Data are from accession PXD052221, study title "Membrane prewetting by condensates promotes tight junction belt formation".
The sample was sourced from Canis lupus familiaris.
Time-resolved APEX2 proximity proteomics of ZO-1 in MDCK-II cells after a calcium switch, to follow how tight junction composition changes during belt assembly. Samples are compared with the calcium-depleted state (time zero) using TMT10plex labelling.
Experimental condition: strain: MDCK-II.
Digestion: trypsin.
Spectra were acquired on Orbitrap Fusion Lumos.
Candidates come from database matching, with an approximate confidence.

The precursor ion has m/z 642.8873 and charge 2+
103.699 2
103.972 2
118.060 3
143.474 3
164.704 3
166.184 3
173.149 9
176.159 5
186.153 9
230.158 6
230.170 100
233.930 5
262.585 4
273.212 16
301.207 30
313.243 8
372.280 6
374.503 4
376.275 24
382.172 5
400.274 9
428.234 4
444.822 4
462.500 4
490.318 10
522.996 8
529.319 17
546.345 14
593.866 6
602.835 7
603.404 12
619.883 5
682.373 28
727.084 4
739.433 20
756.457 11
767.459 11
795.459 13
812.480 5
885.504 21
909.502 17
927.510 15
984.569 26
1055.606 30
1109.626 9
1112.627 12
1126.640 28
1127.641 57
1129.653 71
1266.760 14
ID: (tmt)-AVEH(ox)INK(tmt)
Est. probability: 90%
Elemental formula: C51[13C]8H99N13[15N]2O16
Monoisotopic mass: 1283.7603 Da
Share of listed intensity explained: 51%
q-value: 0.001
Measured neutral mass: 1283.760 Da
Assigned peaks:
103.699 2 unknown
103.972 2 unknown
118.060 3 unknown
143.474 3 unknown
164.704 3 unknown
166.184 3 unknown
173.149 9 unknown
176.159 5 unknown
186.153 9 unknown
230.158 6 unknown
230.170 100 cleaved tag
233.930 5 unknown
262.585 4 unknown
273.212 16 a1+
301.207 30 b1+
313.243 8 unknown
372.280 6 a2+
374.503 4 unknown
376.275 24 y1+
382.172 5 internal VEH(ox)
400.274 9 b2+
428.234 4 unknown
444.822 4 unknown
462.500 4 unknown
490.318 10 y2+
522.996 8 unknown
529.319 17 b3+
546.345 14 unknown
593.866 6 unknown
602.835 7 unknown
603.404 12 y3+
619.883 5 unknown
682.373 28 b4+
727.084 4 unknown
739.433 20 y4-NH3+
756.457 11 y4+
767.459 11 a5+
795.459 13 b5+
812.480 5 unknown
885.504 21 y5+
909.502 17 b6+
927.510 15 unknown
984.569 26 y6+
1055.606 30 unknown
1109.626 9 unknown
1112.627 12 unknown
1126.640 28 unknown
1127.641 57 unknown
1129.653 71 unknown
1266.760 14 unknown